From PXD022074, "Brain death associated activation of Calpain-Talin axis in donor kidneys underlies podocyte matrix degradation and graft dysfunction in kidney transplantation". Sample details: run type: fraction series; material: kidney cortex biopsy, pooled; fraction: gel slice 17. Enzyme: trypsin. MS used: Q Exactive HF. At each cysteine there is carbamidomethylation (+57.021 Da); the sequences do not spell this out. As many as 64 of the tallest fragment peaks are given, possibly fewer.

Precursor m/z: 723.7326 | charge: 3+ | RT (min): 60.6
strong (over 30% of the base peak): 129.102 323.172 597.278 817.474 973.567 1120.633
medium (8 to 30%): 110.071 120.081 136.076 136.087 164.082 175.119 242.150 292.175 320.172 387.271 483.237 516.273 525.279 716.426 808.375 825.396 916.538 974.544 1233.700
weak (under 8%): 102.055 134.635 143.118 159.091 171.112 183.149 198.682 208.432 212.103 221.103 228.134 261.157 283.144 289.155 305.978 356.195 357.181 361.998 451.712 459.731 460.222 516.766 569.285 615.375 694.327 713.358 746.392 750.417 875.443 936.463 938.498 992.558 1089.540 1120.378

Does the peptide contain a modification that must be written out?
Yes, this peptide has an acetaldehyde adduct on the N-terminus.

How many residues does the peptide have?
Length: 19 residues.

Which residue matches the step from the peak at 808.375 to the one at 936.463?
Measured gap 128.088 versus residue mass 128.095: a match to lysine (K).

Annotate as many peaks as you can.
y1 +R 175.119 | y3 +IV 387.271 | y5 +LD 615.375 | y6 +T 716.426 | y7 +T 817.474 | y8 +V 916.538 | y9 +G 973.567 | y10 +F 1120.633 | y11 +I 1233.700 | b1 +(+26.02)-H 164.082 | b2 +G 221.103 | b3 +V 320.172 | b4 +Y 483.237 | b5 +N 597.278 | b6 +P 694.327 | b7 +N 808.375 | b8 +K 936.463 | b9^2 +I 525.279 | b8-H2O^2 459.731 | b8-NH3^2 460.222 | b9-H2O^2 516.273 | b9-NH3^2 516.766 | a1 136.087 | a3 292.175 | a5 569.285 | internal NP 212.103 | internal IF 261.157 | immonium H 110.071 | immonium F 120.081 | immonium Y 136.076

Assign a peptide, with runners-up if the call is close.
(+26.02)-HGVYNPNKIFGVTTLDIVR (0.90)

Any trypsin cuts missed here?
1: after K8.

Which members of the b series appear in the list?
b1, b2, b3, b4, b5, b6, b7, b8 and b9.